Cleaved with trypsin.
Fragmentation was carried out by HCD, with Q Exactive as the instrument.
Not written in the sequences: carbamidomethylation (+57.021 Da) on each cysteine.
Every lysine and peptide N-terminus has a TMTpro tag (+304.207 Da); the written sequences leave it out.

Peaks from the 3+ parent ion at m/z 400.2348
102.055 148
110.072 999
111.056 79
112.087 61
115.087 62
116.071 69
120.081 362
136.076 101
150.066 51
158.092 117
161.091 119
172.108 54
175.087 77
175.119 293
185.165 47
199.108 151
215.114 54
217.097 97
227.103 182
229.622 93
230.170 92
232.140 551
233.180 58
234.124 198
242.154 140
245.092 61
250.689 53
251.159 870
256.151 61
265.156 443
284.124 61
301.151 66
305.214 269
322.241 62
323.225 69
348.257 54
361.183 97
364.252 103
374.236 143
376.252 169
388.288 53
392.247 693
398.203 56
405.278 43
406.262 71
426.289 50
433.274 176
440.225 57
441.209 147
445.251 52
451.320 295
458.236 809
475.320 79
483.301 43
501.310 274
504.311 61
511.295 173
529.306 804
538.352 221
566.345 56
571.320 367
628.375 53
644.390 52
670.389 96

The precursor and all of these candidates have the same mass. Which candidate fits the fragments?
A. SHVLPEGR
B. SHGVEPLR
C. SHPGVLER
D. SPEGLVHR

Choice A (SHVLPEGR).

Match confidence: near certain
Fragment matches:
m/z 110.072: Imm-H
m/z 458.236: y4
m/z 529.306: b2
m/z 392.247: b1
m/z 232.140: y2
m/z 265.156: b2²⁺
m/z 571.320: y5
m/z 175.119: y1
m/z 501.310: a2
m/z 305.214: whole tag
m/z 227.103: internal-PE
m/z 511.295: b2-H2O
m/z 199.108: internal-PE-CO
m/z 102.055: Imm-E
m/z 441.209: y4-NH3
m/z 158.092: y1-NH3
m/z 364.252: a1
m/z 361.183: y3
m/z 670.389: y6
m/z 229.622: y4²⁺
m/z 112.087: Imm-R-NH3
m/z 256.151: b2-H2O²⁺
m/z 284.124: internal-PEG
m/z 440.225: y4-H2O
m/z 215.114: y2-NH3
m/z 628.375: b3